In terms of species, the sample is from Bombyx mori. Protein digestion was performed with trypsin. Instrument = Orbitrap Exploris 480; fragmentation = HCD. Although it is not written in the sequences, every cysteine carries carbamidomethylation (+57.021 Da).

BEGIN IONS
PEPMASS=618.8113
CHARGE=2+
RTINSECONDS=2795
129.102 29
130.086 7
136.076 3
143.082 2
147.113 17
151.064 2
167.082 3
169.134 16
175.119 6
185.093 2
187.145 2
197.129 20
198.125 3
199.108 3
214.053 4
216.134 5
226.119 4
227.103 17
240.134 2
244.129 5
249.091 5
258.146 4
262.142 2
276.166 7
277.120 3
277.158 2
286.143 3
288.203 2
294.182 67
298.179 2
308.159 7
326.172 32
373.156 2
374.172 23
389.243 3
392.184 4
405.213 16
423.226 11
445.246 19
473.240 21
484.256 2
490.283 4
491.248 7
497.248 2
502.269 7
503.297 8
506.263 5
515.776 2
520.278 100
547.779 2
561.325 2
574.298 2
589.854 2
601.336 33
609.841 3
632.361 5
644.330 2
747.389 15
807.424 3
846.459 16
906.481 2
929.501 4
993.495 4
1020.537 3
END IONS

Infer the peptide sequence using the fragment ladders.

Precursor (2+) at m/z 618.8113: neutral mass 1235.608 Da.

y series read C-terminus first; origin at water plus a proton (19.018):
y1 147.113: +128.095 = K
y3 389.243: +242.130 = a gap that fits E + L/I, or K + N (order open)
y4 490.283: +101.040 = T
y5 561.325: +71.042 = A
y6 632.361: +71.036 = A
y7 747.389: +115.028 = D
y8 846.459: +99.070 = V
y9 993.495: +147.036 = M(+15.99)
Delta mass, final y ion to intact peptide (MH+): 243.12 = a gap that fits D + K, or G + W, or R + S (order open)

The b ladder begins at 1.007 (a proton) and is read from the N-terminus:
b2 143.082: +142.075 = perhaps A + A
b3 244.129: +101.047 = T

These singly charged ions give only part of the sequence: [gap 142.075]TM(+15.99)VDAAT[gap 242.130]K.

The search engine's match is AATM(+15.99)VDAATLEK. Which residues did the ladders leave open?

AA weighs 142.074, for the gap of 142.075.
LE weighs 242.127, for the gap of 242.130.
The peptide's calculated mass is 1235.607 Da.

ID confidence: 0.99
Annotated peaks: {"129.102": "y1-H2O", "147.113": "y1", "846.459": "y8", "747.389": "y7", "130.086": "y1-NH3", "216.134": "a3", "244.129": "b3", "632.361": "y6", "226.119": "b3-H2O", "258.146": "y2-H2O", "929.501": "y9-CH4SO", "993.495": "y9", "490.283": "y4", "389.243": "y3", "373.156": "b4-H2O", "143.082": "b2", "561.325": "y5", "547.779": "y10^2", "515.776": "y10-CH4SO^2", "497.248": "y9^2"}